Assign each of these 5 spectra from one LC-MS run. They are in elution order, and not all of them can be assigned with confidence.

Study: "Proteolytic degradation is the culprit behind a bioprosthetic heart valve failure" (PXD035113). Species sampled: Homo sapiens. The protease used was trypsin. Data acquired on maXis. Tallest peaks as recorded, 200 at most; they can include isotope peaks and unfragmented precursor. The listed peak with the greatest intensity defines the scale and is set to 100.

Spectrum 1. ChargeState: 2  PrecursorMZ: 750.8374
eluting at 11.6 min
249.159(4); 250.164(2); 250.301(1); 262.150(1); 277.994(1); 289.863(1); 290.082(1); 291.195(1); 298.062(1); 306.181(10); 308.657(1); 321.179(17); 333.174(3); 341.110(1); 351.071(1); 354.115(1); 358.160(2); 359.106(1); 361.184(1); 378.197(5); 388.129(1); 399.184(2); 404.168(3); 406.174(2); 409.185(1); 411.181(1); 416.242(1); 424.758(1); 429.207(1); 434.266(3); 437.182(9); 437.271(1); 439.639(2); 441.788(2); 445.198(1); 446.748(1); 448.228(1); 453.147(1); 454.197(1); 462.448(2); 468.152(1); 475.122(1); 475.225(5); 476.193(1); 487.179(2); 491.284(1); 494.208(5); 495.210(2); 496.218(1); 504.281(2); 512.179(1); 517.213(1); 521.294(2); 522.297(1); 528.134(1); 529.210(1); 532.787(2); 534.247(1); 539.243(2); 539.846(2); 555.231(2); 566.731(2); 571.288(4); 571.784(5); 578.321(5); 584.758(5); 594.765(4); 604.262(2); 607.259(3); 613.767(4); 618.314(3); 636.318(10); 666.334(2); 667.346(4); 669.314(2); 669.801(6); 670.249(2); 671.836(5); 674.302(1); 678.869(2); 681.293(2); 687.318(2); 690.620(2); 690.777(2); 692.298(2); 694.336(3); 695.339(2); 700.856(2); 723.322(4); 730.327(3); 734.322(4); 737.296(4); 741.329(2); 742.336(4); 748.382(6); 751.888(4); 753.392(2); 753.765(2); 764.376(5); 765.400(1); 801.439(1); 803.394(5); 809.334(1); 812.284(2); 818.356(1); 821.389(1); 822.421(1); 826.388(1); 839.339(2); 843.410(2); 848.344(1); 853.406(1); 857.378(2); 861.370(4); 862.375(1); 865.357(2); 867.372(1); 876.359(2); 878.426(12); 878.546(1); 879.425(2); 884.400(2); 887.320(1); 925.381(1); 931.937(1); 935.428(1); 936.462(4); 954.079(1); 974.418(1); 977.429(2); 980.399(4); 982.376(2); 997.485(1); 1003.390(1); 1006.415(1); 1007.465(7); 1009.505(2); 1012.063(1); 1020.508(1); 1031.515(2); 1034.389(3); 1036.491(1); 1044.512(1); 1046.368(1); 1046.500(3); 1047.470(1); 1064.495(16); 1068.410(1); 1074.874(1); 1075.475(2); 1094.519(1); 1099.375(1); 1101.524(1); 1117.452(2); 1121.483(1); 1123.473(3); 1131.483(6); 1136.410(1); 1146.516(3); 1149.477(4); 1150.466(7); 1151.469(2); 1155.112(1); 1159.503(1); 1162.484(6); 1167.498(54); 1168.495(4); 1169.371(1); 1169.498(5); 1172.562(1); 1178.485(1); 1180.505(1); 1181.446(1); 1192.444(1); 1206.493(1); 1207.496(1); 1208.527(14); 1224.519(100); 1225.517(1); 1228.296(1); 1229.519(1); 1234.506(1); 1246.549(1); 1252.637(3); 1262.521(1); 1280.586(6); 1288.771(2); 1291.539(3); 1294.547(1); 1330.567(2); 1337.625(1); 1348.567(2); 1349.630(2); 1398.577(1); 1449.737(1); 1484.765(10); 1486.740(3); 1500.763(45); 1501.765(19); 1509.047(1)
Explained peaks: a2 306.181, y3 321.179, y4 434.266, b3-H2O 476.193, int ENQD 487.179, b3 494.208, b3 iso1 495.210, b3 iso2 496.218, int IC[Carbamidomethyl]EN 517.213, y5 521.294, y5 iso1 522.297, y6-H2O 618.314, y6 636.318, b5 737.296, precursor-NH3++ 742.336, y7 764.376, b6 865.357, y8 878.426, y8 iso1 879.425, y9 1007.465, y10-H2O 1149.477, y10-NH3 1150.466, y10-NH3 iso1 1151.469, b9-H2O 1162.484, y10 1167.498, y10 iso1 1168.495, y10 iso2 1169.498, b9 1180.505, y11 1280.586
Interpretation: [Carbamidomethyl]-YIC[Carbamidomethyl]ENQDSISSK
Assignment confidence: 75%

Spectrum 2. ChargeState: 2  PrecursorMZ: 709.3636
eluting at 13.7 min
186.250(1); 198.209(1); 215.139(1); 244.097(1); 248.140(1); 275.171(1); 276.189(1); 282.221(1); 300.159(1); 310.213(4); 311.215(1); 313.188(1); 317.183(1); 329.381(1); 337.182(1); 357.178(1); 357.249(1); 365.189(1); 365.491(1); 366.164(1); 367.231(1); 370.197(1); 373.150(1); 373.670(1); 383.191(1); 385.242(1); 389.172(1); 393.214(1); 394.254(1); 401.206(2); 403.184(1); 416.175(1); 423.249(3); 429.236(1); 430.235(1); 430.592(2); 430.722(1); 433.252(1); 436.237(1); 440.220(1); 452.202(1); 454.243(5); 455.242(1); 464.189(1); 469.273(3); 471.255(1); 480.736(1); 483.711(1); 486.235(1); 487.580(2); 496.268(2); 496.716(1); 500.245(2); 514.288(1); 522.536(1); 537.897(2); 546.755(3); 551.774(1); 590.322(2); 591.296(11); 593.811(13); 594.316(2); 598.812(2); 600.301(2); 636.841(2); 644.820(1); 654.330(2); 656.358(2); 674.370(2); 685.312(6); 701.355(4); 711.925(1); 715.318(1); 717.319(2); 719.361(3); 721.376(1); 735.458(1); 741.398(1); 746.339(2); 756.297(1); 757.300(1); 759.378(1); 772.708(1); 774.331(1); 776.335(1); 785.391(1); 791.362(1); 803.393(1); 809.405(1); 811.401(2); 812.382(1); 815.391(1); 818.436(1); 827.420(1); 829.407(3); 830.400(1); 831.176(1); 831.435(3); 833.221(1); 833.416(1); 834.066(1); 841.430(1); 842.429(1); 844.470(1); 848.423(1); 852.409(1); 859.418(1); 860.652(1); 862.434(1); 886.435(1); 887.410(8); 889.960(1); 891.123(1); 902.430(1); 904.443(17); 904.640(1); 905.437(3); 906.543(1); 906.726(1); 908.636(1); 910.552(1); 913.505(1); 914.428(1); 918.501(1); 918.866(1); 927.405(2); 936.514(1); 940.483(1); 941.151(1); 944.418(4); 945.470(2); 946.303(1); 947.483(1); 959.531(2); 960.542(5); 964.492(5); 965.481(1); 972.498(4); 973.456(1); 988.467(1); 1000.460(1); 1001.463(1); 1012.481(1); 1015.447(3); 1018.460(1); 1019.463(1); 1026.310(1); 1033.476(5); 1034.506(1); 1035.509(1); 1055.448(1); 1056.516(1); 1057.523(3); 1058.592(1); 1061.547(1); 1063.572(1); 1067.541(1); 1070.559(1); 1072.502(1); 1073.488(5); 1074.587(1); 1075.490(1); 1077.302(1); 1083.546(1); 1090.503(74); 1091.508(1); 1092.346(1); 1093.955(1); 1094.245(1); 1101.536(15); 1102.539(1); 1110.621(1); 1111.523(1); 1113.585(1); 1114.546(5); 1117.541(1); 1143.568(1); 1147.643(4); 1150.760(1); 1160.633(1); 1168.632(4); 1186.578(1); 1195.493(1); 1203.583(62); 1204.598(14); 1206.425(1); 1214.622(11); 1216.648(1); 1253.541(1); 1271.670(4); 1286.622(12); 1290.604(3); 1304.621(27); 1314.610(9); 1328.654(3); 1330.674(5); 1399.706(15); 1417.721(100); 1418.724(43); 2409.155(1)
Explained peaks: b2 215.139, b3-H2O 310.213, b3-H2O iso1 311.215, y4 317.183, int IGEG 357.178, a4 357.249, int HLGG 365.189, b4-H2O 367.231, b4 385.242, int QHH 403.184, y5 454.243, y5 iso1 455.242, b5-H2O 496.268, b5 514.288, y6 591.296, b11-H2O++ 598.812, y7 719.361, b8-H2O 809.405, b8 827.420, y8-NH3 830.400, y9-NH3 887.410, y9 904.443, b9 964.492, y10 1033.476, y11-H2O 1072.502, y11-NH3 1073.488, b10-H2O 1083.546, y11 1090.503, y11 iso1 1091.508, b10 1101.536, b10 iso1 1102.539, y12-NH3 1186.578, y12 1203.583, b11 1214.622, b12 1271.670, y13-H2O 1286.622, y13 1304.621, b13 1328.654, precursor 1417.721, precursor iso1 1418.724
Interpretation: LTIGEGQQHHLGGA
Assignment confidence: 99%
Backbone bonds with an ion: 12 of 13
Peptide ends: one end was not made by the enzyme

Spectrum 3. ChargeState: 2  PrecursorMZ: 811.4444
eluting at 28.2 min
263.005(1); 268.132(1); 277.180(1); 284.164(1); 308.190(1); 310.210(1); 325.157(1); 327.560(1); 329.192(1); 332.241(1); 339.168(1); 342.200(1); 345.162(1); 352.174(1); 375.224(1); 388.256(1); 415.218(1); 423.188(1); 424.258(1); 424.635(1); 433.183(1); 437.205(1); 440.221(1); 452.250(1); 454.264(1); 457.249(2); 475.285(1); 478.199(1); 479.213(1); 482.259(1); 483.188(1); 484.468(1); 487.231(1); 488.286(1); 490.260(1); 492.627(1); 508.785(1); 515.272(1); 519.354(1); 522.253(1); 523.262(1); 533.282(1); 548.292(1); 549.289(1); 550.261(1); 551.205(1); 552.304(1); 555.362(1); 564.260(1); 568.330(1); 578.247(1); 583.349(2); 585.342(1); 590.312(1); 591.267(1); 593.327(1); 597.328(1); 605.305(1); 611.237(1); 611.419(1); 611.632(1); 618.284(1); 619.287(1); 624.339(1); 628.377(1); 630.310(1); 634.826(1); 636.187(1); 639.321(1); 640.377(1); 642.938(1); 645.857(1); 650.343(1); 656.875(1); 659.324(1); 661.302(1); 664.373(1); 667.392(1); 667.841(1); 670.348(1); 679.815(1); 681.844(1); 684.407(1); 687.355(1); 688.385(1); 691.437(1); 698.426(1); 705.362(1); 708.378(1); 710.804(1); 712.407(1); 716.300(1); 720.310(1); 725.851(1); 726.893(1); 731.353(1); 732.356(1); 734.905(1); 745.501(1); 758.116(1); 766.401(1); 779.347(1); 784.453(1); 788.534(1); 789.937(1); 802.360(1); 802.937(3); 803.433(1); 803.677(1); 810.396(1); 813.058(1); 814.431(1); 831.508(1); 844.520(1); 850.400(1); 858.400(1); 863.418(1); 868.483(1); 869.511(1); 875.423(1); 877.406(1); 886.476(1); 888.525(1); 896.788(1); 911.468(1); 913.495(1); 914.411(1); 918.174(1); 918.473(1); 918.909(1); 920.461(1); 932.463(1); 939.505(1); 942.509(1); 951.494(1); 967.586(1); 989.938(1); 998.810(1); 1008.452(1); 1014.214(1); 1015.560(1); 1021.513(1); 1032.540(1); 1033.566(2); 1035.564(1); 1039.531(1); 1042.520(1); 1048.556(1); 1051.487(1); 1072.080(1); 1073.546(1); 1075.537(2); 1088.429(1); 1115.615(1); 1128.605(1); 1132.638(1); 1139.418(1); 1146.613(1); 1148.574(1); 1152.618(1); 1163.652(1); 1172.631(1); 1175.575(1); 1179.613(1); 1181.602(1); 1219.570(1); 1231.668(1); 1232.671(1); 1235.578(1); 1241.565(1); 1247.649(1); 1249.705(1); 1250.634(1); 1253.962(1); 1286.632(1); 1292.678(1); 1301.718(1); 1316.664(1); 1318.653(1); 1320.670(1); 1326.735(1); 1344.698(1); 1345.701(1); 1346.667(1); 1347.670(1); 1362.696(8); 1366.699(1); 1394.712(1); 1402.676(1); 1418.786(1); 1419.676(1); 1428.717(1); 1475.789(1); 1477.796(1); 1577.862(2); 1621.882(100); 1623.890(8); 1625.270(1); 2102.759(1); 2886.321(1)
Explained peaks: y3 375.224, y4 490.260, a5 555.362, b5 583.349, b11++ 624.339, b12++ 681.844, b6 684.407, precursor-NH3++ 802.937, precursor-NH3++ iso1 803.433, b8-H2O 868.483, y8-H2O 920.461, b9-H2O 1015.560, y9-H2O 1021.513, b9 1033.566, y9 1039.531, b10-NH3 1115.615, b10 1132.638, y10 1152.618, b11 1247.649, b12-H2O 1344.698, b12-H2O iso1 1345.701, b12 1362.696, b13 1475.789, precursor 1621.882
Interpretation: RDVVLTTTFVDDIK
Assignment confidence: 90%
Backbone bonds with an ion: 8 of 13
Peptide ends: one end was not made by the enzyme

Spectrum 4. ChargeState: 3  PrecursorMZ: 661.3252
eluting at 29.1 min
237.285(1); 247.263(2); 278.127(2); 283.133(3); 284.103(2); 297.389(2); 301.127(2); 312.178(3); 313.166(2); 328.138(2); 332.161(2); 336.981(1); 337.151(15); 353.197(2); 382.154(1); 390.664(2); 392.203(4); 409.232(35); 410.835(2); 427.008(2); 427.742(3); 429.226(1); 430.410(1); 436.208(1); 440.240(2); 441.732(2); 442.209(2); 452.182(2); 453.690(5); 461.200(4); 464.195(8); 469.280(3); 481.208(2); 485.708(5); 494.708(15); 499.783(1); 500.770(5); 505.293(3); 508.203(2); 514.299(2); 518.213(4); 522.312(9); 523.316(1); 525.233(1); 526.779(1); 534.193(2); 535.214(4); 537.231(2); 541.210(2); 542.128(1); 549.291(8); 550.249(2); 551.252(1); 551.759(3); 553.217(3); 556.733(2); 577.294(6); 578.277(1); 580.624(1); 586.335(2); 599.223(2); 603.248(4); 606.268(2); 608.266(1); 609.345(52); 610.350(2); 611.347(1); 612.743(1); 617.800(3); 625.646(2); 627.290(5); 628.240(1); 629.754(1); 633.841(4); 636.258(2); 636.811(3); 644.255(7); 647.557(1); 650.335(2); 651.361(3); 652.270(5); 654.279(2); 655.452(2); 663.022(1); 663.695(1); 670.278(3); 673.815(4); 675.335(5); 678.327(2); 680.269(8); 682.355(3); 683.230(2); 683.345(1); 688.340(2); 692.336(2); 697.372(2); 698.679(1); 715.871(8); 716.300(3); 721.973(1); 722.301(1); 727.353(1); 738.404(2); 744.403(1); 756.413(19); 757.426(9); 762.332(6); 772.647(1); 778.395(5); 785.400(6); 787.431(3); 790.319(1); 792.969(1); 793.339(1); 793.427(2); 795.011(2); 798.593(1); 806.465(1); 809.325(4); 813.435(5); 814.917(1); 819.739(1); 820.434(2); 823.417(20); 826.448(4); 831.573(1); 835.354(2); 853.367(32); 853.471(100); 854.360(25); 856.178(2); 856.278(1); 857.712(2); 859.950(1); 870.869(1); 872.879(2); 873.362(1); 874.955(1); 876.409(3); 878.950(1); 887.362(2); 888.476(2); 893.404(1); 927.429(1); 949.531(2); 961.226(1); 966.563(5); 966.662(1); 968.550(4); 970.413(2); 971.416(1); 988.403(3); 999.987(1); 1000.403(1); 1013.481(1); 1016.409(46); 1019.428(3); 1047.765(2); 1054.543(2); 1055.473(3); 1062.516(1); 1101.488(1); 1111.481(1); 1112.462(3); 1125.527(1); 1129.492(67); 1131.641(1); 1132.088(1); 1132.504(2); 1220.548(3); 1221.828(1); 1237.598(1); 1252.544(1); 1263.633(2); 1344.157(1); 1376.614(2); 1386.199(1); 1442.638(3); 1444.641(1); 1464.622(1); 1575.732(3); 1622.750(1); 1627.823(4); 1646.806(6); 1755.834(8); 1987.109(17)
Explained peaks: int YH 301.127, y2 312.178, int PFS 332.161, b3 337.151, y3-NH3 392.203, y3 409.232, b4 452.182, int YHY 464.195, y4-NH3 505.293, int QDTY 508.203, y4 522.312, y4 iso1 523.316, a5 525.233, b5-H2O 535.214, b5 553.217, b9-NH3++ 556.733, y5 609.345, y5 iso1 610.350, y10++ 633.841, b6 716.300, b12-NH3++ 722.301, y6-H2O 738.404, y6 756.413, y13++ 823.417, b7-H2O 835.354, y7 853.471, y8-NH3 949.531, y8 966.563, b8 1016.409, b9-H2O 1111.481, b9-NH3 1112.462, b9 1129.492, b12-H2O 1442.638, y13-H2O 1627.823, y14-H2O 1755.834
Interpretation: E[Dehydrated]PQDTYHYLPFSLPHR
Assignment confidence: 75%
Not ruled out: EPQDT[Dehydrated]YHYLPFSLPHR, 5%

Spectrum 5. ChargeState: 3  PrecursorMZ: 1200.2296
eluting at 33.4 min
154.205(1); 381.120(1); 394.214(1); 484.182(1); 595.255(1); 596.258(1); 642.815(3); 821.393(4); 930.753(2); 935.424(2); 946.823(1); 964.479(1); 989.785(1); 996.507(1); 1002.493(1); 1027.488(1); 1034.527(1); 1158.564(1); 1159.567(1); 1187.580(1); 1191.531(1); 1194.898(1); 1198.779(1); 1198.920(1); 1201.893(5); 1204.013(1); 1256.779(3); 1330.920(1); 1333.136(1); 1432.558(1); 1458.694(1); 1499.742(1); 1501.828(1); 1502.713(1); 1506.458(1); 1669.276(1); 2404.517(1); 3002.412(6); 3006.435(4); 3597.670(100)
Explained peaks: b5 595.255, b5 iso1 596.258, y11++ 642.815, y14++ 821.393, y18++ 1027.488, y20++ 1158.564, y23++ 1333.136, y26++ 1502.713, y29++ 1669.276
Interpretation: TC[Carbamidomethyl]GYIPELEYGYVQ[Deamidated]PSVPPYQHGVSVEVNC[Carbamidomethyl]R
Assignment confidence: 45%
Not ruled out: TC[Carbamidomethyl]GYIPELEYGYVQPSVPPYQHGVSVEVNC[Carbamidomethyl]R as its M+1 isotope, 5%